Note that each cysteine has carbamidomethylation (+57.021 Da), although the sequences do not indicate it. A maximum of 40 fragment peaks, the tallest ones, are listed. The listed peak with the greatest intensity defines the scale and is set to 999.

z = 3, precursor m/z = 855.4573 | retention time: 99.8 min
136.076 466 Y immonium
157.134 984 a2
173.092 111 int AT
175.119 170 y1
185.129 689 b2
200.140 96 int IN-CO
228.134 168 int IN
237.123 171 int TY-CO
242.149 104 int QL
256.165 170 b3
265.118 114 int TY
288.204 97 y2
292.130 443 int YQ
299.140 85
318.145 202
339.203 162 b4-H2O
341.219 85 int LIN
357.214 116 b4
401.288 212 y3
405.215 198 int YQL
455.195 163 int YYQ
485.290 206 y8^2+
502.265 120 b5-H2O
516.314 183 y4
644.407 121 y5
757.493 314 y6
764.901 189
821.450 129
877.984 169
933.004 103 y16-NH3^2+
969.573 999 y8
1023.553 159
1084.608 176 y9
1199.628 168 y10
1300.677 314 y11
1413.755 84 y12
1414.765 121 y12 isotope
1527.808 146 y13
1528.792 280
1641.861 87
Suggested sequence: ALATYYQLINLTDDPDLKDILR
Estimated confidence: 99%
Molecular formula: C116H186N28O37; Precursor mass error: -1.3 ppm; Backbone bonds with an ion: 15 of 21; Protein: Spore-coat protein, manganese catalase (cotCB, Q189E4); Organism: Clostridioides difficile; Order not shown by the fragments: A1-L2, Y5-I9, P15-D16

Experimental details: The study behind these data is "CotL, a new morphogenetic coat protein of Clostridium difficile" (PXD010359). Sample species: Clostridioides difficile 630. Sample details: strain: 630; material: spores; extract: total spore proteins, urea 8 M. Proteins were proteolysed with trypsin. Acquisition: HCD on Q Exactive HF.